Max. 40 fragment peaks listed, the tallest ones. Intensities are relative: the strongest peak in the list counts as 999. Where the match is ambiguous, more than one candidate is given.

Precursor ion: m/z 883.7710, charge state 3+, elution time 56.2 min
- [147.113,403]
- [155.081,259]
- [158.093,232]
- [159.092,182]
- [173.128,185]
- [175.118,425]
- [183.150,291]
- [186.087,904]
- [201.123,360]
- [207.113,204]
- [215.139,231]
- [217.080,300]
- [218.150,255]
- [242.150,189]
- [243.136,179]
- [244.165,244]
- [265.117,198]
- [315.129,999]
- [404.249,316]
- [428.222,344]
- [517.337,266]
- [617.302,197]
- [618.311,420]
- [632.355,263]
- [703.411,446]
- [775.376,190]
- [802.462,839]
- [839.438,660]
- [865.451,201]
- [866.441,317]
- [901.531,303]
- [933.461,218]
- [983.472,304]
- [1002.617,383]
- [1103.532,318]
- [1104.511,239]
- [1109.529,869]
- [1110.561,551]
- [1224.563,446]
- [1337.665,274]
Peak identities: 147.11 = y(1)+ | 201.12 = y(2)-NH3+ | 215.14 = b(2)+ | 218.15 = y(2)+ | 404.25 = y(4)+ | 517.34 = y(5)+ | 632.36 = y(6)+ | 703.41 = y(7)+ | 775.38 = b(6)+ | 802.46 = y(8)+ | 901.53 = y(9)+ | 933.46 = b(8)+ | 1103.53 = b(10)-H2O+
Proposed sequence: TILHYM[+15.9949]GTSTFSEYTVVADISVAK
Certainty: 0.90
PTMs: oxidation on M6
Monoisotopic mass: 2648.3044 Da
Bond coverage: 11 of 23
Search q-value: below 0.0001
Source protein: Alcohol dehydrogenase class-3 (ADH5, P11766)
Residues: 136-159
Taxon: Homo sapiens
Neutral mass: 2648.291 Da

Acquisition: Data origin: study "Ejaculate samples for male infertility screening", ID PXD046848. The sample material stems from Homo sapiens. Recorded for this sample: material: whole ejaculate; clinical group: healthy normozoospermic fertile. Enzyme: trypsin. The spectra were recorded on Q Exactive HF.